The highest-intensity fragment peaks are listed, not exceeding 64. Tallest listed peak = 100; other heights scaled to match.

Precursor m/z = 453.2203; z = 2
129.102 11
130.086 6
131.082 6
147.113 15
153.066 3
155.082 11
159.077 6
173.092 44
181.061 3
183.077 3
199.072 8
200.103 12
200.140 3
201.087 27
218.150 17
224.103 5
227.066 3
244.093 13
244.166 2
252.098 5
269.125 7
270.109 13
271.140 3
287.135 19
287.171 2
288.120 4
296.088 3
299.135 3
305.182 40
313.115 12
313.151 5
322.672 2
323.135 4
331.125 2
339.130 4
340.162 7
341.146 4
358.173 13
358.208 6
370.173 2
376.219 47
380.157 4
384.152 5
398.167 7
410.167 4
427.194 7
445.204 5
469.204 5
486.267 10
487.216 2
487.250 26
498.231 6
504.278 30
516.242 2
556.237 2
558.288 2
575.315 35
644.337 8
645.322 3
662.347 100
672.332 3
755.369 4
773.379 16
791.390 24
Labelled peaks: y7 (662.35), y4 (376.22), y3 (305.18), y6 (575.32), y5 (504.28), y5-NH3 (487.25), y8 (791.39), int(SAQ) (287.14), y2 (218.15), y8-H2O (773.38), y1 (147.11), int(ESA-H2O) (270.11), int(SAQA) (358.17), b2 (244.09), int(AQ) (200.10), b3-H2O (313.12), y1-H2O (129.10), y5-H2O (486.27), y7-H2O (644.34), int(SAQ-H2O) (269.13), int(SA) (159.08), y1-NH3 (130.09), y4-H2O (358.21), int(SA-CO) (131.08), b4-H2O (384.15), int(ESA) (288.12), int(AQA) (271.14), y7-NH3 (645.32), y2-H2O (200.14), b3 (331.13), y6-NH3 (558.29), y3-H2O (287.17), y7-H2O++ (322.67)
Sequence: [Carbamyl]-AESAQASAK
Estimated confidence: confident
Calculated monoisotopic mass: 904.4250 Da | Precursor mass error: +1.1 ppm | Matched intensity: 73% | Bonds covered: 8 of 8 | Precursor neutral mass: 904.426 Da

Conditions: Sample source (organism): Homo sapiens. Experimental condition: clinical group: histologically normal; time: adult; material: CD4+ T cells; extract: basic reversed-phase peptide fractionation; method: basic reversed-phase fractionation, LTQ Orbitrap Elite; fraction: 14. The proteins were cleaved with trypsin. The technique used to fragment the peptides was HCD.